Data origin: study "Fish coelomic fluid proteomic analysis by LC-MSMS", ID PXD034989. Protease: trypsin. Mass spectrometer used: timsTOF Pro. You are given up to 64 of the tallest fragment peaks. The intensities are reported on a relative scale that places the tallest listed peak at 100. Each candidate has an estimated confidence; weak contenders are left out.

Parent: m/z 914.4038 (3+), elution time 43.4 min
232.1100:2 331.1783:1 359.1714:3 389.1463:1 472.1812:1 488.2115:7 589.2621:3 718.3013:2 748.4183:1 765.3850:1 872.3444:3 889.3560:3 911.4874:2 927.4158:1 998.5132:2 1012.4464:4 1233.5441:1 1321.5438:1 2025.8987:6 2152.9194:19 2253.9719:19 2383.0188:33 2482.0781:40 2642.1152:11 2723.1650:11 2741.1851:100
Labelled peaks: [(2741.1851, "precursor"), (2482.0781, "y_23"), (2383.0188, "y_22"), (2152.9194, "y_20"), (2253.9719, "y_21"), (2642.1152, "y_24"), (488.2115, "b_4"), (1012.4464, "y_19 2+"), (359.1714, "b_3"), (589.2621, "b_5"), (872.3444, "b_15 2+"), (232.1100, "a_2"), (718.3013, "b_6"), (998.5132, "y_10"), (911.4874, "y_9"), (748.4183, "y_8"), (331.1783, "a_3"), (1321.5438, "y_24 2+"), (389.1463, "C(+57.02)VE internal")]
Possible identities:
* VC(+57.02)VETEGDC(+57.02)YTDKGESYGGTVSVTK (highly likely)
Modified residues: carbamidomethylation on C2 and carbamidomethylation on C9
Formula: C113H177N29O46S2
Explained intensity: 91%
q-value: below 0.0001
Source protein: Prothrombin (LOC113051457, A0A6P6KH95)
Residues: 105-129